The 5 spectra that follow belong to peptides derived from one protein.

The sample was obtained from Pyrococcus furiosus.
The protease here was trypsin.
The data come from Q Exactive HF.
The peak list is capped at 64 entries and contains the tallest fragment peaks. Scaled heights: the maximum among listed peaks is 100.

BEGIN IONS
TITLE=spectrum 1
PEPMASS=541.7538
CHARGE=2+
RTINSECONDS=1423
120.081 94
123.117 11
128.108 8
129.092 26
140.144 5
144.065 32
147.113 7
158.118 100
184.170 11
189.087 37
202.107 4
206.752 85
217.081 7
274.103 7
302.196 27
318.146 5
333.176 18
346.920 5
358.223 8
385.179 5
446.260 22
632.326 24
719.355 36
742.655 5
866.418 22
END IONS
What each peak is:
* 147.113 = y1 +K
* 333.176 = y3 +GE
* 446.260 = y4 +L
* 632.326 = y6 +GE
* 719.355 = y7 +S
* 866.418 = y8 +F
* 217.081 = b2 +DT
* 189.087 = a2
* 274.103 = SGE internal
* 120.081 = immonium F
Peptide: DTFSGELGEK
Confidence: 99%

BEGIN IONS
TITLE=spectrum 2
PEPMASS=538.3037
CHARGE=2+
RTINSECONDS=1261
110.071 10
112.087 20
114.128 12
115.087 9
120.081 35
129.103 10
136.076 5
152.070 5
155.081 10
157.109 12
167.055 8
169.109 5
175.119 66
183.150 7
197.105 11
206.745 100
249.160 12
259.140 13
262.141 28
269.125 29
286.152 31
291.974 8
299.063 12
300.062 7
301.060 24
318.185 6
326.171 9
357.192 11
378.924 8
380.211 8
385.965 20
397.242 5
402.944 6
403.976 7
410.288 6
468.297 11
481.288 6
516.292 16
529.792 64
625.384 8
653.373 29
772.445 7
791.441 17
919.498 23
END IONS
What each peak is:
* 175.119 = y1 +R
* 791.441 = y7
* 919.498 = y9 +GA
* 481.288 = b5
* 653.373 = b7 +TA
* 157.109 = y1-H2O
* 259.140 = y2-NH3
* 197.105 = b2-NH3
* 318.185 = b7-H2O 2+
* 529.792 = precursor-NH3 2+
* 112.087 = immonium R-NH3
* 120.081 = immonium F
Peptide: RGAPVTAFTR
Confidence: 99%

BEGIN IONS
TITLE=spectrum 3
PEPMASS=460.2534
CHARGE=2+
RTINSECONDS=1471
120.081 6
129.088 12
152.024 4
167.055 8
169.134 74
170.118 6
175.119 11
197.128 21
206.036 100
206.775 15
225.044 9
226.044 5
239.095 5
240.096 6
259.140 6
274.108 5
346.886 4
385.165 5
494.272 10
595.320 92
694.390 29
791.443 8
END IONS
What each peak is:
* 175.119 = y1 +R
* 494.272 = y4 +AFT
* 595.320 = y5 +T
* 694.390 = y6 +V
* 791.443 = y7 +P
* 259.140 = y2-NH3
* 120.081 = immonium F
Peptide: GAPVTAFTR
Confidence: 99%

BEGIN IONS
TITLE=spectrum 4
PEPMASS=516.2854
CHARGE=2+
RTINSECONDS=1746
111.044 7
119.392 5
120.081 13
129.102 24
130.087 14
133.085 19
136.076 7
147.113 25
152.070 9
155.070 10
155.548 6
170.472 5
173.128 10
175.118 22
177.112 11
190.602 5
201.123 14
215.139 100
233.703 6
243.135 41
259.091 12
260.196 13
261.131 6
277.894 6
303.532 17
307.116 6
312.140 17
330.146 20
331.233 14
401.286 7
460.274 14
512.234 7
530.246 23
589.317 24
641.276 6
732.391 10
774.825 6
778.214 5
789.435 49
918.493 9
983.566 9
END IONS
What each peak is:
* 147.113 = y1 +K
* 260.196 = y2 +I
* 331.233 = y3 +A
* 460.274 = y4 +E
* 589.317 = y5 +E
* 789.435 = y7 +SI
* 243.135 = b2 +IE
* 129.102 = y1-H2O
* 130.087 = y1-NH3
* 215.139 = a2
* 173.128 = SI-CO internal
* 201.123 = SI internal
* 259.091 = EE internal
Peptide: IESIEEAIK
Confidence: 99%

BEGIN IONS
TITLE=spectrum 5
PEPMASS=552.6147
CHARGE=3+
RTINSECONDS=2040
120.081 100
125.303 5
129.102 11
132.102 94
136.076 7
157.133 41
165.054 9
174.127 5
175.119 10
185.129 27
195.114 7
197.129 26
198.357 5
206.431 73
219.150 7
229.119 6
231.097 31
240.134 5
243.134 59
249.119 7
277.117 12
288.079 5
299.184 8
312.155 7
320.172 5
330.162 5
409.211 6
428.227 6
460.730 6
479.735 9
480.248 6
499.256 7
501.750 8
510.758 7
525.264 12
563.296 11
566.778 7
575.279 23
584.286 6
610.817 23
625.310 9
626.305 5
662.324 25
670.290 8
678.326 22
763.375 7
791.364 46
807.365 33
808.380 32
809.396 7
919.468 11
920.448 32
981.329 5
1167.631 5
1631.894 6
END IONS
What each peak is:
* 132.102 = y1 +L
* 299.184 = b3 +AAR
* 428.227 = b4 +E
* 499.256 = b5 +A
* 662.324 = b6 +Y
* 791.364 = b7 +E
* 919.468 = b8 +K
* 510.758 = b9 2+ +T
* 575.279 = b10 2+ +E
* 243.134 = y2-H2O
* 501.750 = b9-H2O 2+
* 566.778 = b10-NH3 2+
* 763.375 = a7
* 229.119 = EV internal
* 231.097 = TE internal
* 277.117 = FE internal
* 312.155 = TEV-H2O internal
* 330.162 = TEV internal
* 120.081 = immonium F
* 136.076 = immonium Y
Peptide: AAREAYEKTEVFEL
Confidence: 99%

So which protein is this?
Pyruvate/ketoisovalerate oxidoreductases common subunit gamma (porG, Q51799).

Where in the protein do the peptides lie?
RGAPVTAFTR (43-52), GAPVTAFTR (44-52), IESIEEAIK (150-158), DTFSGELGEK (159-168), AAREAYEKTEVFEL (172-185).

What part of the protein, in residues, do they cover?
Coverage: 43 of 185 residues, 23%.